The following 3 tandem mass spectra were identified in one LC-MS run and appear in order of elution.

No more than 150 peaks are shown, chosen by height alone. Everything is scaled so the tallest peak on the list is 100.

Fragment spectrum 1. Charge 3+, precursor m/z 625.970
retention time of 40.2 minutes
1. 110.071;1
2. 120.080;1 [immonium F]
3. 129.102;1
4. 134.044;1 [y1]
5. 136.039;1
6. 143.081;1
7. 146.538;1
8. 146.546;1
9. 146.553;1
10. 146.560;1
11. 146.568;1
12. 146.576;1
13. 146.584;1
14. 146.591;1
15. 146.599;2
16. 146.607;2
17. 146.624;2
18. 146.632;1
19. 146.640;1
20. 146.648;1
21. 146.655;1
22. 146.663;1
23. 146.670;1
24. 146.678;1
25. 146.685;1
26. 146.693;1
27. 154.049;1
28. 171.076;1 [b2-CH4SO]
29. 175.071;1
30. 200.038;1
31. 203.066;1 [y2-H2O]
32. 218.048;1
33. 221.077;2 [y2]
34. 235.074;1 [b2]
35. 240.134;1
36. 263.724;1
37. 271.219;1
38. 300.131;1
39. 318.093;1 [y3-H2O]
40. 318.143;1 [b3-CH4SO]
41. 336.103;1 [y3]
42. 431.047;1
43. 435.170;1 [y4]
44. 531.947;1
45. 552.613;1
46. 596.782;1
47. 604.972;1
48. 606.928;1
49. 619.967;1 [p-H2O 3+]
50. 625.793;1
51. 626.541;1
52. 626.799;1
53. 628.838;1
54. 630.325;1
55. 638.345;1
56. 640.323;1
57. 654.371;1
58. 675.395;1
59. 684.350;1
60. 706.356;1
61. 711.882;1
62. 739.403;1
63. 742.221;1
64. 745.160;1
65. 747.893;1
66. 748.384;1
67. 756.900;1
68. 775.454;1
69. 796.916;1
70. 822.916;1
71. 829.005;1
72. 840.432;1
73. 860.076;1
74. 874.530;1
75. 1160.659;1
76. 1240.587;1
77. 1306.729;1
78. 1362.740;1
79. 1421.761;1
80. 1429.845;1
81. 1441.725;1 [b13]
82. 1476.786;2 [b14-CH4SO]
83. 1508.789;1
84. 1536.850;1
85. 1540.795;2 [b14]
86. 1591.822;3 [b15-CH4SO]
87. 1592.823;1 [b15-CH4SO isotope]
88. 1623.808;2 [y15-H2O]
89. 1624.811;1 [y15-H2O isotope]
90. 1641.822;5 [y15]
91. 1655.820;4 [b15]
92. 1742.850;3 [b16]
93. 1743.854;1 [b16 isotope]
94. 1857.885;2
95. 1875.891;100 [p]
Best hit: SM(+15.99)FGASRKKFVEGVDSD [90%]
Elemental formula: C80H126N22O28S
Matched intensity: 80%
Backbone bonds with an ion: 5 of 16
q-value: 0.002
Order taken from the database: S1-M2, F3-G13

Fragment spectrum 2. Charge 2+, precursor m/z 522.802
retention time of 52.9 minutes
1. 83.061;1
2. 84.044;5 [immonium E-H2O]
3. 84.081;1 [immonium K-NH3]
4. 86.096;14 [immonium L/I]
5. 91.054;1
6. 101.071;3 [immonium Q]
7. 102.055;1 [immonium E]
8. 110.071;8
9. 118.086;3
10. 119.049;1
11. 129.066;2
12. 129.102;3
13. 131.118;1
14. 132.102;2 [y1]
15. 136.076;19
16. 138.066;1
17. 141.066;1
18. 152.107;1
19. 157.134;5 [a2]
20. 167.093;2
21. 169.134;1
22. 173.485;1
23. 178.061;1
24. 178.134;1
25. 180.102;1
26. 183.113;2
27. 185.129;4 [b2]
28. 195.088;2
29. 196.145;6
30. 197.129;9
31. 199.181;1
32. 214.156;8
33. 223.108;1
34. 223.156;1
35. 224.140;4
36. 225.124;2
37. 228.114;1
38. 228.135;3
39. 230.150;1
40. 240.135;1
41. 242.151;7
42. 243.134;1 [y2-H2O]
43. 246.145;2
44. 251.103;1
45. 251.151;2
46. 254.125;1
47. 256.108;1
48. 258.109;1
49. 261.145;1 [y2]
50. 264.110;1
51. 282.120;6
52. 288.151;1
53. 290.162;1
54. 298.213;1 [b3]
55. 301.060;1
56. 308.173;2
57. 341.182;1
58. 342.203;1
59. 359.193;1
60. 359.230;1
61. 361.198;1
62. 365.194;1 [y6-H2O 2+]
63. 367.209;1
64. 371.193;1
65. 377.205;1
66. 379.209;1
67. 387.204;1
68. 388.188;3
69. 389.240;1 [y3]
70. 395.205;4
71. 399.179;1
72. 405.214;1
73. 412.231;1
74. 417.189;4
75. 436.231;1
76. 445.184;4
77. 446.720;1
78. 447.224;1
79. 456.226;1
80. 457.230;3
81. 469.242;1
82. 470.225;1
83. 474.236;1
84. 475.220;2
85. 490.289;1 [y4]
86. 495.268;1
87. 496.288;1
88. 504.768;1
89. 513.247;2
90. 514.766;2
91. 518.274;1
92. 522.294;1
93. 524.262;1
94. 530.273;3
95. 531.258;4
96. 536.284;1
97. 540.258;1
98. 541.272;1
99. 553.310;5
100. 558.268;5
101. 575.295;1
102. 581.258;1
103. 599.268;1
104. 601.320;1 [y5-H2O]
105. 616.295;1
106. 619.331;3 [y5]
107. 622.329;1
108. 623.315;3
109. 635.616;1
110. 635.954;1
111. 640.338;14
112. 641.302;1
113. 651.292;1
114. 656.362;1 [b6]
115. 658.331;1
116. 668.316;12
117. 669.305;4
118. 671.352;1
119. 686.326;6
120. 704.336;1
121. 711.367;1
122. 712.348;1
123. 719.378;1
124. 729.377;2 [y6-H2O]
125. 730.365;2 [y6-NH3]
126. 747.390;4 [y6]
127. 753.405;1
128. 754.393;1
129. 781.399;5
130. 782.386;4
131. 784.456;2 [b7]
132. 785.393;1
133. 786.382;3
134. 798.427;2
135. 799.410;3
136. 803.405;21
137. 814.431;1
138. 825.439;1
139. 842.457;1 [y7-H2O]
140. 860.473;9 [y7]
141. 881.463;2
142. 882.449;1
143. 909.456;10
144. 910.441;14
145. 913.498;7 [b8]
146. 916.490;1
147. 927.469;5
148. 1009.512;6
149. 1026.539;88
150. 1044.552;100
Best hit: ALLQETKEL [90%]
Elemental formula: C46H81N11O16
Matched intensity: 13%
Backbone bonds with an ion: 7 of 8
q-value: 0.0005
Order taken from the database: A1-L2

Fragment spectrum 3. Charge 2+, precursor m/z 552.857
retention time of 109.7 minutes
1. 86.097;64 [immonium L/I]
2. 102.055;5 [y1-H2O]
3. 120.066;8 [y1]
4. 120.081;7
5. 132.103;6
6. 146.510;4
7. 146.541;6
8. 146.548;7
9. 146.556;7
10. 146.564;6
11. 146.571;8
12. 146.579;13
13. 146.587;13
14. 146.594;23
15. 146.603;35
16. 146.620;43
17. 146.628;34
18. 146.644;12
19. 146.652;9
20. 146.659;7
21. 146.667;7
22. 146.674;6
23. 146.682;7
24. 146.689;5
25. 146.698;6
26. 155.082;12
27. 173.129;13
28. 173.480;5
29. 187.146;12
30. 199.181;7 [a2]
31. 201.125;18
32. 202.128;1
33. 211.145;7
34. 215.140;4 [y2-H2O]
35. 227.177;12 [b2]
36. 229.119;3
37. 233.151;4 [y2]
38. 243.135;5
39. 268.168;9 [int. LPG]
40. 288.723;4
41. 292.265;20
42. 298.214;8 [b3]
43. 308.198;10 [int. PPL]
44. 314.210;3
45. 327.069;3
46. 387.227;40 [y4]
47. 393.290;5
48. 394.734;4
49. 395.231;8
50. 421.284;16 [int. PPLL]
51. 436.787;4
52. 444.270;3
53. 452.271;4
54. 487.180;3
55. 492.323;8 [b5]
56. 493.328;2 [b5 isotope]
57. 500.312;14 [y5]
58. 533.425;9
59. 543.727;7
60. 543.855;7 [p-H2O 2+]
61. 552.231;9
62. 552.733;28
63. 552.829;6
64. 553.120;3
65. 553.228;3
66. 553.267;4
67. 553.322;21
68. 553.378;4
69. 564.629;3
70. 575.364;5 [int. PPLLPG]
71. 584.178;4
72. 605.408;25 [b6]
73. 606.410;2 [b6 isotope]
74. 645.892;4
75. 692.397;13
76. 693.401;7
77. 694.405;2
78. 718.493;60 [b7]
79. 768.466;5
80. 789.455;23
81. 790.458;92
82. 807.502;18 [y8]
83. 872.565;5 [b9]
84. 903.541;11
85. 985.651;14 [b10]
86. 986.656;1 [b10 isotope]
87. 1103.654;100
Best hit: LLAPPLLPGLT [99%]
Elemental formula: C54H93N11O13
Matched intensity: 31%
Backbone bonds with an ion: 7 of 10
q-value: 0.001
Order taken from the database: P8-G9

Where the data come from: Sample source (organism): Homo sapiens. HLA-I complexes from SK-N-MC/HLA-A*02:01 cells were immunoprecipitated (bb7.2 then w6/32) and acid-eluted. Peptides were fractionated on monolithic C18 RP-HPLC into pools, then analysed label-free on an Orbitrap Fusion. The sample: run type: fraction series; strain: SK-N-MC expressing HLA-A*02:01; material: cells; health: Ewing sarcoma; treatment: untreated; extract: HLA class I peptides (bb7.2 immunoprecipitation); fraction: 9. The spectra come from peptides that were not subjected to protease digestion. Which instrument? Orbitrap Fusion.